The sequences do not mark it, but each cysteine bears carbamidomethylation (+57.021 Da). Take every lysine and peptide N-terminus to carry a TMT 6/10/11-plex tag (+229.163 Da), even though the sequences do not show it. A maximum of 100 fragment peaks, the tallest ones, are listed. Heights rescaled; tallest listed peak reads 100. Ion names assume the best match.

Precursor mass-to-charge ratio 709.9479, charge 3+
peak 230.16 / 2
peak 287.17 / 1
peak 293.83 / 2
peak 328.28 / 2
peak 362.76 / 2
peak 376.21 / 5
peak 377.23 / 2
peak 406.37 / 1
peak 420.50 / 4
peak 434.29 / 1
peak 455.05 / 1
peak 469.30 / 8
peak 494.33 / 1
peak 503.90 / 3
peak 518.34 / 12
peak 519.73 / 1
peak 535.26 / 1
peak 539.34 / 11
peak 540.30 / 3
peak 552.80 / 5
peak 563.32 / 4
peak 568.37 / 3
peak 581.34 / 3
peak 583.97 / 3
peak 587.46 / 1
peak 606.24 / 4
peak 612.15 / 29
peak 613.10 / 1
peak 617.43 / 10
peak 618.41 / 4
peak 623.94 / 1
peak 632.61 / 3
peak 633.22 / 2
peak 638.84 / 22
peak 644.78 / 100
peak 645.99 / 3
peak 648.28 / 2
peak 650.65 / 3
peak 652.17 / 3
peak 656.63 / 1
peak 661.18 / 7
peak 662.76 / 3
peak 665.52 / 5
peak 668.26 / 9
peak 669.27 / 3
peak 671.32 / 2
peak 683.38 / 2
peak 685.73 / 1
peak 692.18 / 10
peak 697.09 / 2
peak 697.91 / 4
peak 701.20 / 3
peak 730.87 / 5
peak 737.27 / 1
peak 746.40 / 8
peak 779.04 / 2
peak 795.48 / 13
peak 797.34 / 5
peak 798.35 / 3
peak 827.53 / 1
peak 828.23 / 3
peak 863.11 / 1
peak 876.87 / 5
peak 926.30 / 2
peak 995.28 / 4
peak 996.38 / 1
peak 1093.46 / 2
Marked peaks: y1 +K = 376.21, y2 +Y = 539.34, y3 +E = 668.26, y4 +E = 797.34, y5 +E = 926.30, b6++ = 518.34, b9++ +S[Phospho]EE = 730.87, b10++ +E = 795.48, b11++ +Y = 876.87, b3-H2O = 568.37, b4-H3PO4++ = 328.28, b6-H3PO4++ = 469.30, b7-H3PO4++ = 552.80, b8-H3PO4++ = 617.43, b10-H3PO4++ = 746.40, y1 13C = 377.23, y2 13C = 540.30, y3 13C = 669.27, y4 13C = 798.35
Interpretation: ARES[Phospho]S[Phospho]DS[Phospho]EEEYK
How sure: 90%
Mods: phosphorylation on S4, phosphorylation on S5 and phosphorylation on S7
Explained intensity: 30%
Backbone bonds with an ion: 6 of 11
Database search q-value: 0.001
Taxon: Homo sapiens
Observed mass: 2126.822 Da

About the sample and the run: In terms of species, the sample is from Homo sapiens. Recorded for this sample: strain: HEK293T; material: cells; extract: phosphopeptide enrichment (Fe-NTA); fraction: 2. The proteins underwent trypsin digestion. MS instrument: Orbitrap Fusion Lumos | fragmentation: CID. Fragment tolerance: 0.5 m/z.